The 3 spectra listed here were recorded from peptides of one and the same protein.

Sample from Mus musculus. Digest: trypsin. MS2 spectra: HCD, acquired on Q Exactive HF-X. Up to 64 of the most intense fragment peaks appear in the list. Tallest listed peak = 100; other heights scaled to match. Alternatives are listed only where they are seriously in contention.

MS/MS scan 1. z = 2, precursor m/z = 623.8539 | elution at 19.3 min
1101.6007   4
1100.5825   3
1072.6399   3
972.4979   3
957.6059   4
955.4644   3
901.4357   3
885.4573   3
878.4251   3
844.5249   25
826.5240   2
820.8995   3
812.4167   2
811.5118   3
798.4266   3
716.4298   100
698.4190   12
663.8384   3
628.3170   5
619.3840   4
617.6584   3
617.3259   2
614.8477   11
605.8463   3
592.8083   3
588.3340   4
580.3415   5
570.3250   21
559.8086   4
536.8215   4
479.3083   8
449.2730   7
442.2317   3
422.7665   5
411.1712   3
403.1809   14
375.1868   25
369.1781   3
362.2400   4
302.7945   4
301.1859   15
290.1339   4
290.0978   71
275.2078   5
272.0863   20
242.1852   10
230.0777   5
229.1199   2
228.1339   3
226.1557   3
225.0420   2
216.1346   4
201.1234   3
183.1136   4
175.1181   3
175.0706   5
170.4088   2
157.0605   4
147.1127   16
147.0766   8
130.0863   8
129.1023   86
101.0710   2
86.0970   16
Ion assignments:
147.1127  y1+ +K
275.2078  y2+ +K
362.2400  y3+ +S
449.2730  y4+ +S
619.3840  y6+ +GL
716.4298  y7+ +P
844.5249  y8+ +K
422.7665  y8++
957.6059  y9+ +I
479.3083  y9++
1072.6399  y10+ +D
536.8215  y10++
580.3415  y11++ +S
175.0706  b2+ +SS
290.0978  b3+ +D
403.1809  b4+ +I
798.4266  b8+
885.4573  b9+ +S
972.4979  b10+ +S
1100.5825  b11+ +K
129.1023  y1-H2O+
130.0863  y1-NH3+
301.1859  y6-H2O++
698.4190  y7-H2O+
826.5240  y8-H2O+
157.0605  b2-H2O+
272.0863  b3-H2O+
955.4644  b10-NH3+
147.0766  a2+
375.1868  a4+
614.8477  prec-H2O++
183.1136  int. LS-H2O
201.1234  int. LS
216.1346  int. SK
226.1557  int. KP
229.1199  int. DI
242.1852  int. IK
442.2317  int. PGLSS
570.3250  int. PGLSSK
86.0970  immonium L/I
Proposed peptides:
* SSDIKPGLSSKK, 99%

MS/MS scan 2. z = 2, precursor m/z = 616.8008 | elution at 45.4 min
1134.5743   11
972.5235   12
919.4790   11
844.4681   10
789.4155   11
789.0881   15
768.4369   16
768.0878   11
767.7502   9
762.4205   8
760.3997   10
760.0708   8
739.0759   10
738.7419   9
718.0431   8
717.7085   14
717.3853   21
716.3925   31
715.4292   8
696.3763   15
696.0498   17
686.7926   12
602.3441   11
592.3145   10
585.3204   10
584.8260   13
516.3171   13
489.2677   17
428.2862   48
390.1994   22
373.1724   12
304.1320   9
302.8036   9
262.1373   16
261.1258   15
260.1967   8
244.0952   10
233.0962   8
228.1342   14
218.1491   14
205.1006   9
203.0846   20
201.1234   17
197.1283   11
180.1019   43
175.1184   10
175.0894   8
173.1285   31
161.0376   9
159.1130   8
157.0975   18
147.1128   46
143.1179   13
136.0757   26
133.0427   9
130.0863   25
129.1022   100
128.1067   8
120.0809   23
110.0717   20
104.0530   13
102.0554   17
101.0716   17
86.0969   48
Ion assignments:
147.1128  y1+ +K
262.1373  y2+ +D
390.1994  y3+ +Q
489.2677  y4+ +V
602.3441  y5+ +L
716.3925  y6+ +N
161.0376  b2+ +GC
129.1022  y1-H2O+
130.0863  y1-NH3+
373.1724  y3-NH3+
585.3204  y5-NH3+
133.0427  a2+
86.0969  immonium L/I
101.0716  immonium Q
102.0554  immonium E
Proposed peptides:
* GCENLNLVQDK, 99%

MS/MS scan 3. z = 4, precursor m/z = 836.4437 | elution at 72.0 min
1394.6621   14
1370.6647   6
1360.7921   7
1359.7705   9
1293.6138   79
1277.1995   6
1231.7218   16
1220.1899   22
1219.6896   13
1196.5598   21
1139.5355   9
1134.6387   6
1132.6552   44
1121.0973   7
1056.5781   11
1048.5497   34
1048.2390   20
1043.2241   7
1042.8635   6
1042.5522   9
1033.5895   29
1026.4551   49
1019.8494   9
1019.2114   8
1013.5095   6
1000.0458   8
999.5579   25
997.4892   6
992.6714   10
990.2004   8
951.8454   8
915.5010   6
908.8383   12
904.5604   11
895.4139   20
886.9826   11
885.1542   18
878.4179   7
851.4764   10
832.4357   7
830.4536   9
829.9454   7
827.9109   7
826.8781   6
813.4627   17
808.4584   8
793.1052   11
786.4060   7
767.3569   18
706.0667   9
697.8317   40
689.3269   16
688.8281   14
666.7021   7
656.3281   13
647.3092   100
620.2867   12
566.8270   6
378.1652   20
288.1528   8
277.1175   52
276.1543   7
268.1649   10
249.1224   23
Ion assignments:
904.5604  y8+
1033.5895  y9+ +E
1132.6552  y10+ +V
566.8270  y10++
1231.7218  y11+ +V
1359.7705  y12+ +Q
829.9454  y15++ +GNQ
886.9826  y16++ +N
1219.6896  y22++
813.4627  y22+++
851.4764  y23+++ +N
885.1542  y24+++ +T
908.8383  y25+++ +A
951.8454  y26+++ +E
990.2004  y27+++ +D
1019.2114  y28+++ +S
288.1528  b3+ +SLS
1370.6647  b26++
830.4536  y15++ 13C
1220.1899  y22++ 13C
Proposed peptides:
* SLSSDEATNPISRVLNGNQQVVETSLKQTVK, 99%
Another precursor seems to contribute: FETPGIMQFTNEEK, charge 2, m/z 835.89; its peaks: y2+ 276.1543, b2+ 277.1175, b3+ 378.1652, y5+ 620.2867, y6+ 767.3569, y7+ 895.4139, y8+ 1026.4551, y9+ 1139.5355, y10+ 1196.5598, y11+ 1293.6138, y12+ 1394.6621

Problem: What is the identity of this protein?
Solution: FMR1-interacting protein NUFIP2 (Nufip2, Q5F2E7).

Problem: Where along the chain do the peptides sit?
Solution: SLSSDEATNPISRVLNGNQQVVETSLKQTVK (111-141), GCENLNLVQDK (234-244), SSDIKPGLSSKK (303-314).

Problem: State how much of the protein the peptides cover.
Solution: covered=54; length=692 residues; coverage=8%